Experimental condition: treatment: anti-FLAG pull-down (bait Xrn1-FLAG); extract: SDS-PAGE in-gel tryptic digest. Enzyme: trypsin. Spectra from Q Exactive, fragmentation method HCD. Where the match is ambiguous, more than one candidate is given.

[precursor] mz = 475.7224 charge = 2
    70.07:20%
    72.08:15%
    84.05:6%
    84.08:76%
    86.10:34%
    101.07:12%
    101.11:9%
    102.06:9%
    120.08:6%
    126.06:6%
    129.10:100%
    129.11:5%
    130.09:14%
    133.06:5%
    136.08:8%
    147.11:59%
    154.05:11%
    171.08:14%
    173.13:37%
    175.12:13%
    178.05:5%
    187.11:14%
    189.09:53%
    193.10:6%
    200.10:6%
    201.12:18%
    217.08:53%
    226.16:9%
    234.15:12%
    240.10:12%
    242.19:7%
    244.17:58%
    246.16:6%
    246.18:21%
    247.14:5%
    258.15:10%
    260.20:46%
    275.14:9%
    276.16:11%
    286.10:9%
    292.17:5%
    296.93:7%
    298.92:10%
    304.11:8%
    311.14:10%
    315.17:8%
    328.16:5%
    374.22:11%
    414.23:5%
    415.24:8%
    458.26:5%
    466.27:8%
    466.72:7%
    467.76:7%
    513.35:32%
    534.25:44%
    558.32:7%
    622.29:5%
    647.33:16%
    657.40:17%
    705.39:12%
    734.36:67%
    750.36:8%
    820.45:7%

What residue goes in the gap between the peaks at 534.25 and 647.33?
Observed difference: 113.08. Matching residue: leucine or isoleucine (L/I). Residue mass: 113.08.

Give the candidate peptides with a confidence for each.
SESLC(cam)QAR [99%]

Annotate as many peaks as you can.
84.05 = imm(E-H2O) | 86.10 = imm(L/I) | 101.07 = imm(Q) | 102.06 = imm(E) | 129.11 = imm(R) | 175.12 = y1 | 189.09 = a2 | 217.08 = b2 | 246.16 = y2 | 286.10 = b3-H2O | 304.11 = b3 | 374.22 = y3 | 466.72 = p-H2O 2+ | 534.25 = y4 | 647.33 = y5 | 734.36 = y6
Likely also present: KYVGSAVPK (2+), giving 147.11 = y1 | 244.17 = y2 | 292.17 = b2 | 558.32 = y6 | 657.40 = y7 | 705.39 = b7 | 820.45 = y8